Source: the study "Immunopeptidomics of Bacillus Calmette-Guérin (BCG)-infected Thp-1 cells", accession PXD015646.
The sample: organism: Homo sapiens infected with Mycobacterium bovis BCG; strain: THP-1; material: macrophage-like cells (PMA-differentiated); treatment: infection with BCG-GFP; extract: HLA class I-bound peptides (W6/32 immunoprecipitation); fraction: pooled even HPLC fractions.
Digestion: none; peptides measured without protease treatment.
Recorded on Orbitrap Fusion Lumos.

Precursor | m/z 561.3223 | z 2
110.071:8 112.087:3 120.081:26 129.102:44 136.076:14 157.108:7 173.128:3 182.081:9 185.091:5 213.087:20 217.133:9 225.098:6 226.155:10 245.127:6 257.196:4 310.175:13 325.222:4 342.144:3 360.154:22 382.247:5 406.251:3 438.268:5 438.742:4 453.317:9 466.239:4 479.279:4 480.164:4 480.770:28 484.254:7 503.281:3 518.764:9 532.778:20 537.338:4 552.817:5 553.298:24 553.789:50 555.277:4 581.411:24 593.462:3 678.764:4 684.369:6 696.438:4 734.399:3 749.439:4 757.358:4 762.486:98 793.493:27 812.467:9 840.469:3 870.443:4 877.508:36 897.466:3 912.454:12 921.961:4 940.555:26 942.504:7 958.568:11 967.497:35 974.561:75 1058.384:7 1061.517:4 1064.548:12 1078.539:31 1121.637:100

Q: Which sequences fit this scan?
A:
- FPDPKVKKY | confident

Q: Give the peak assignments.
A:
y1 182.08
y2 310.18
y3 438.27
y4 537.34
y6 762.49
y7 877.51
y8 974.56
b2 245.13
b3 360.15
b6 684.37
b7 812.47
b8 940.56
y8-NH3^2 479.28
b3-H2O 342.14
a2 217.13
precursor 1121.64
int. PKV 325.22
int. PKVK 453.32
int. PKVKK 581.41
imm F 120.08
imm Y 136.08